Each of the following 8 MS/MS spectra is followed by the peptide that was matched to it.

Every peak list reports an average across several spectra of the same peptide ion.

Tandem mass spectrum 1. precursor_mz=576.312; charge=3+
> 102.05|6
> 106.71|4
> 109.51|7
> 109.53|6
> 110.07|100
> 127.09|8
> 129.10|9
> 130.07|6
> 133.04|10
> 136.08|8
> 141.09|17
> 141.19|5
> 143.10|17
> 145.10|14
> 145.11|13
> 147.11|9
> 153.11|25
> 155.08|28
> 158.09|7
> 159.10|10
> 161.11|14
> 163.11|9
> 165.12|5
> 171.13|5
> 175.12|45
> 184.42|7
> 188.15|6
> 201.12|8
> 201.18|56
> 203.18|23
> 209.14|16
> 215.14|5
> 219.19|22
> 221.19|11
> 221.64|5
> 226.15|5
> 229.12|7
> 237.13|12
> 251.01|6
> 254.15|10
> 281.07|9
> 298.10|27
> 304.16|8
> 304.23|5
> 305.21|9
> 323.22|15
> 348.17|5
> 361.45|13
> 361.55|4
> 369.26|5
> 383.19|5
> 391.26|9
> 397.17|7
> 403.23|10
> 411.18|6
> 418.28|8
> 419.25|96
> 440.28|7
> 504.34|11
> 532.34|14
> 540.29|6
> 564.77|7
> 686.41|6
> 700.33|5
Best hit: [iTRAQ8plex]-NLPGVELC[Carbamidomethyl]HVER
Chance of being right: 99%
Could also be: none found
Fragment assignments: imm(E) at 102.05 | imm(H) at 110.07 | imm(C(cam)) at 133.04 | y1-NH3 at 158.09 | y1 at 175.12 | PGV internal at 254.15 | y2 at 304.16 | tag ion at 305.21 | PGVE internal at 383.19 | a1 at 391.26 | C[Carbamidomethyl]HV internal at 397.17 | y3 at 403.23 | LC[Carbamidomethyl]H internal at 411.18 | b1 at 419.25 | a2 at 504.34 | b2 at 532.34 | y4 at 540.29 | b4 at 686.41 | y5 at 700.33

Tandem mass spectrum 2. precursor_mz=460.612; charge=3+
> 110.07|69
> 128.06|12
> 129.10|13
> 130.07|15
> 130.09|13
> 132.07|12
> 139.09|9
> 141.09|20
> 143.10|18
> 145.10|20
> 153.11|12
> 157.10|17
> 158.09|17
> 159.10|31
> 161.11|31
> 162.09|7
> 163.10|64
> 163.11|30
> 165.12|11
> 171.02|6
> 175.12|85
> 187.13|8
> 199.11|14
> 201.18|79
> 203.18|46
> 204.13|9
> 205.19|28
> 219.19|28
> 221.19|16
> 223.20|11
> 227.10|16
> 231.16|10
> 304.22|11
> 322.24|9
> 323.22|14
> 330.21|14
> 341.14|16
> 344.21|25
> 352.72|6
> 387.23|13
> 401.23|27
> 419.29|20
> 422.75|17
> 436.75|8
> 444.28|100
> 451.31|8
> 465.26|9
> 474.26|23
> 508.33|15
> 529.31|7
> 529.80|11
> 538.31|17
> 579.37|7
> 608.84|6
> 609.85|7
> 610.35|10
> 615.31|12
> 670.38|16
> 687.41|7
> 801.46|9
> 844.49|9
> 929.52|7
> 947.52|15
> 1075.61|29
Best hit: [iTRAQ8plex]-RPENAGK[iTRAQ8plex]
Chance of being right: 90%
Could also be: none found
Fragment assignments: b1^2 at 231.16 | b3^2 at 344.21 | b4^2 at 401.23 | b5^2 at 436.75 | y1 at 451.31 | b6^2 at 465.26 | y2 at 508.33 | y3 at 579.37 | b3-NH3 at 670.38 | b3 at 687.41 | b4 at 801.46 | b6 at 929.52

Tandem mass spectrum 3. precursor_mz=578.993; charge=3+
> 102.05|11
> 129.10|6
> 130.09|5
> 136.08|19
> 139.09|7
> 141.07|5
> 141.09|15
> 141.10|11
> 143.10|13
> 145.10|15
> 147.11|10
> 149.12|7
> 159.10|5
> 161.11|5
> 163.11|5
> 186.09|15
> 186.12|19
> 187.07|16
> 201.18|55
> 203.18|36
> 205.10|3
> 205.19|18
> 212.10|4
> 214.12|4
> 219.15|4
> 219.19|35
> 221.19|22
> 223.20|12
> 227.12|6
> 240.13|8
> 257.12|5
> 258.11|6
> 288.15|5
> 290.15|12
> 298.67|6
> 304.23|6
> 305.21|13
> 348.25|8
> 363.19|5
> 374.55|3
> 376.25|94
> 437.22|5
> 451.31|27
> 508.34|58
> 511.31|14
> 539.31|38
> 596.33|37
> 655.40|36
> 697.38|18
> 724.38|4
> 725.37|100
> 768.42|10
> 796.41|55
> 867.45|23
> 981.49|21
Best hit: [iTRAQ8plex]-AYGEAANVFGK[iTRAQ8plex]
Chance of being right: 99%
Could also be: none found
Fragment assignments: imm(E) at 102.05 | imm(Y) at 136.08 | AN internal at 186.09 | NV-CO internal at 186.12 | GE internal at 187.07 | FG internal at 205.10 | NV internal at 214.12 | AAN internal at 257.12 | GEA internal at 258.11 | tag ion at 305.21 | a1 at 348.25 | b1 at 376.25 | y1 at 451.31 | y2 at 508.34 | a2 at 511.31 | b2 at 539.31 | b3 at 596.33 | y3 at 655.40 | a4 at 697.38 | b4 at 725.37 | a5 at 768.42 | b5 at 796.41 | b6 at 867.45 | b7 at 981.49

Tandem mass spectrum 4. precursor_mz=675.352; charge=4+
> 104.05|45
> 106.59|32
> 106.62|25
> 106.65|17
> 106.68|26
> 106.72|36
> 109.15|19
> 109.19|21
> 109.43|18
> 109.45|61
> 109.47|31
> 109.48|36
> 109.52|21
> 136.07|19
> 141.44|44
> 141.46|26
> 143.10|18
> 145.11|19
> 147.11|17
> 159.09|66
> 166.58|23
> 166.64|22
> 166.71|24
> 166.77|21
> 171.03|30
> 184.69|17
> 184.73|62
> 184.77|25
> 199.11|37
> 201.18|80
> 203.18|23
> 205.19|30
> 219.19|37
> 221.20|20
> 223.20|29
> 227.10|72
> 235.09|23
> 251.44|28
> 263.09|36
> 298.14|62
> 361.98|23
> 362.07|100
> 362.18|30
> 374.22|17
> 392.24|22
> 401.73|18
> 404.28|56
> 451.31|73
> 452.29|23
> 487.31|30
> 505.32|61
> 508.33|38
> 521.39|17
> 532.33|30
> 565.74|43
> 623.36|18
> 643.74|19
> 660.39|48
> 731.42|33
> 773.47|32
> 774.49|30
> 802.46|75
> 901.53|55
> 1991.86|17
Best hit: [iTRAQ8plex]-SLPEAVMMMIPEAWQNDK[iTRAQ8plex]
Chance of being right: 90%
Could also be: none found
Fragment assignments: imm(M) at 104.05 | imm(W) at 159.09 | PEA internal at 298.14 | b1 at 392.24 | y1 at 451.31 | b2-H2O at 487.31 | b2 at 505.32 | b4 at 731.42 | b5 at 802.46 | b6 at 901.53

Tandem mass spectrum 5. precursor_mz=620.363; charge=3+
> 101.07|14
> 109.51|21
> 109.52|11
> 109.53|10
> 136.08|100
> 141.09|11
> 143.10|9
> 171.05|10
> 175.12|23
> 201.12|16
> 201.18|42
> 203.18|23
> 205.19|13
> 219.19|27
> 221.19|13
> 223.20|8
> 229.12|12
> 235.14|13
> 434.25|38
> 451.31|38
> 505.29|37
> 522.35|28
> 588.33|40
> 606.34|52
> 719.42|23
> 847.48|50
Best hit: [iTRAQ8plex]-EATIQYVEVAK[iTRAQ8plex]
Chance of being right: 99%
Could also be: none found
Fragment assignments: imm(Q) at 101.07 | imm(Y) at 136.08 | VE-CO internal at 201.12 | VE internal at 229.12 | b1 at 434.25 | y1 at 451.31 | b2 at 505.29 | y2 at 522.35 | b3-H2O at 588.33 | b3 at 606.34 | b4 at 719.42 | b5 at 847.48

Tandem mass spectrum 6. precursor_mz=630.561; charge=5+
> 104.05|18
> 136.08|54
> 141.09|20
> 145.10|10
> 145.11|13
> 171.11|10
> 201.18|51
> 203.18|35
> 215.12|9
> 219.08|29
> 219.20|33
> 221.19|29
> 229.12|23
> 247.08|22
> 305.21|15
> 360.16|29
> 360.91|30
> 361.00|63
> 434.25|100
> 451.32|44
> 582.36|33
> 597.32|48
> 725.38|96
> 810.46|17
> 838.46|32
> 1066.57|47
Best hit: [iTRAQ8plex]-EYQIIDMLIGPTLK[iTRAQ8plex]DEVMK[iTRAQ8plex]
Chance of being right: 90%
Could also be: none found
Fragment assignments: imm(M) at 104.05 | imm(Y) at 136.08 | IG internal at 171.11 | DM-CO internal at 219.08 | ID internal at 229.12 | DM internal at 247.08 | tag ion at 305.21 | IDM internal at 360.16 | b1 at 434.25 | y1 at 451.32 | y2 at 582.36 | b2 at 597.32 | b3 at 725.38 | y4 at 810.46 | b4 at 838.46 | b6 at 1066.57

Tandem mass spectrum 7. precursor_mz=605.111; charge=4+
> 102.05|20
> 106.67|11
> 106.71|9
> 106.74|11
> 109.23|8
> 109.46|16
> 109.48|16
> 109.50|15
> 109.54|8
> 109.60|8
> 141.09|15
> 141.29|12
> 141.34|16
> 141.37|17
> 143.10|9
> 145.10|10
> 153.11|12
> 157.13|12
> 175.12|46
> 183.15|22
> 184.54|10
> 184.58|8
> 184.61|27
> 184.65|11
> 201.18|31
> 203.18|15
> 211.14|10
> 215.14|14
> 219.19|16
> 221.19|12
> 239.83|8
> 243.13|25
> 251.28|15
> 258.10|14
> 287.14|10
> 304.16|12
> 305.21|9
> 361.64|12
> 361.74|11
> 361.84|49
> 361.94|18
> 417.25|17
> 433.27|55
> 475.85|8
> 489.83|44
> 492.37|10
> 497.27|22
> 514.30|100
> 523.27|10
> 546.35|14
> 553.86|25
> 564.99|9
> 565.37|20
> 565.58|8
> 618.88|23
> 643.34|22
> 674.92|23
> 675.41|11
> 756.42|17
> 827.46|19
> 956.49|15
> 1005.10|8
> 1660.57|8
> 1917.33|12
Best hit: [iTRAQ8plex]-QLK[iTRAQ8plex]QELLEAIEPLER
Chance of being right: 99%
Could also be: none found
Fragment assignments: imm(E) at 102.05 | y1 at 175.12 | y2-NH3 at 287.14 | y2 at 304.16 | tag ion at 305.21 | y3 at 417.25 | b1 at 433.27 | b3^2 at 489.83 | y4-NH3 at 497.27 | y4 at 514.30 | b2 at 546.35 | b4^2 at 553.86 | y5 at 643.34 | b6^2 at 674.92 | b6^2 M+1 at 675.41 | y6 at 756.42 | y7 at 827.46 | y8 at 956.49

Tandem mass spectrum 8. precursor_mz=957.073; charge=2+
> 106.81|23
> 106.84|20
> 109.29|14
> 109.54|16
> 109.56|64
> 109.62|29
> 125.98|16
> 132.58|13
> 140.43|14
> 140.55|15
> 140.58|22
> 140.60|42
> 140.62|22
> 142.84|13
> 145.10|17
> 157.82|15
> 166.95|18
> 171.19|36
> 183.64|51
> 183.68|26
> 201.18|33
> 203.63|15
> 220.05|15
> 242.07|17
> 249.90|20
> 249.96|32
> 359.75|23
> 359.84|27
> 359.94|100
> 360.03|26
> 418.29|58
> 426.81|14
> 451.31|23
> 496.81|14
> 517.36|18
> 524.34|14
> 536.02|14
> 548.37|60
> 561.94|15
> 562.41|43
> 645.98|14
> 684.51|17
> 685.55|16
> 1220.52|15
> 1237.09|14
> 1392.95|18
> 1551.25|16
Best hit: [iTRAQ8plex]-IVM[Oxidation]GLFGEVVPK[iTRAQ8plex]
Chance of being right: 90%
Could also be: none found
Fragment assignments: b1 at 418.29 | y1 at 451.31 | b2 at 517.36 | y2 at 548.37

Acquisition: The origin of the sample is Arabidopsis thaliana. Spectra were acquired by HCD fragmentation.